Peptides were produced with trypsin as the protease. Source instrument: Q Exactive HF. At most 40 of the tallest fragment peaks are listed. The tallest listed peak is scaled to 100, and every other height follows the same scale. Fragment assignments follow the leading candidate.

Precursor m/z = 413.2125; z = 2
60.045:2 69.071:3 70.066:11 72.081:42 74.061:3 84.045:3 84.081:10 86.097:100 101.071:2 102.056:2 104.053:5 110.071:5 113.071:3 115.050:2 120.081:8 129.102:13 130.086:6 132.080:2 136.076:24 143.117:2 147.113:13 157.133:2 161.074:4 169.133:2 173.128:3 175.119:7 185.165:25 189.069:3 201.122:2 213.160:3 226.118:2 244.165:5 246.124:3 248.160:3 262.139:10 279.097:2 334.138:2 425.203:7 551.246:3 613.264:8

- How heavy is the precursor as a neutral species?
  824.410 Da, where the mass equals 2 times (m/z − 1.00728).

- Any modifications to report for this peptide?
  None.

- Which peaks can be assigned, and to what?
  - 147.11: y1+ +K
- 262.14: y2+ +D
- 425.20: y3+ +Y
- 613.26: y5+ +GM
- 213.16: b2+ +VI
- 129.10: y1-H2O+
- 130.09: y1-NH3+
- 185.17: a2+
- 161.07: internal-GM-CO
- 189.07: internal-GM
- 279.10: internal-YD
- 72.08: immonium V
- 84.08: immonium K-NH3
- 86.10: immonium L/I
- 104.05: immonium M
- 136.08: immonium Y

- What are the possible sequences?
  1. VIGMYDK | high